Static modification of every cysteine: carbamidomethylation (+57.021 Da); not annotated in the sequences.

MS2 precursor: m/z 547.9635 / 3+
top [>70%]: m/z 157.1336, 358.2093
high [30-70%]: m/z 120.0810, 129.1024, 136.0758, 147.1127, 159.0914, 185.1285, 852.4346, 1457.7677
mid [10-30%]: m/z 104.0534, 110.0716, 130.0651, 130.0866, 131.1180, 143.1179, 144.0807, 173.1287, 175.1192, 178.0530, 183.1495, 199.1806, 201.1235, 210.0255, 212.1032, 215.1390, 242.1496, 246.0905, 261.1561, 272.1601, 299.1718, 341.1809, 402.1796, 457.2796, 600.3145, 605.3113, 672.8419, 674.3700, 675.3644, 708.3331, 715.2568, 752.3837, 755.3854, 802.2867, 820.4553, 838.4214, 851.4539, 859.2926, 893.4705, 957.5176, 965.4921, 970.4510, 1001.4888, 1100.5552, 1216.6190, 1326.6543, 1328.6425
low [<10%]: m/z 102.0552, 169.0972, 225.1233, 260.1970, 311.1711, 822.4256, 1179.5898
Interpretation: ALLQCVHSIYVPNK - confident
Monoisotopic mass: 1640.8708 Da
Protein's organism: Mus musculus
Measured neutral mass: 1640.869 Da
Order not fixed by the main ion series: A1-L2, C5-V6, S8-Y10
Peak labels: 110.0716 [H immonium], 129.1024 [y1-H2O], 130.0866 [y1-NH3], 136.0758 [Y immonium], 147.1127 [y1], 157.1336 [a2], 185.1285 [b2], 261.1561 [y2], 311.1711 [int. VPN], 341.1809 [y3-NH3], 358.2093 [y3], 402.1796 [int. LQC], 457.2796 [y4], 672.8419 [y11²⁺], 820.4553 [y7], 822.4256 [b7], 957.5176 [y8], 1216.6190 [y10], 1326.6543 [y11-H2O], 1457.7677 [y12]

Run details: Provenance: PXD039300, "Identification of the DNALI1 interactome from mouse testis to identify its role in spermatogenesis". Biological source: Mus musculus. Sample conditions: material: testis; genotype: Dnali1 knockout; treatment: anti-DNALI1 immunoprecipitation; extract: anti-DNALI1 immunoprecipitate; method: Orbitrap Fusion HCD DDA. Enzymatic digestion was performed using trypsin. Peaks come from MaxQuant's processed lists, in which most multiply charged fragments are given as 1+.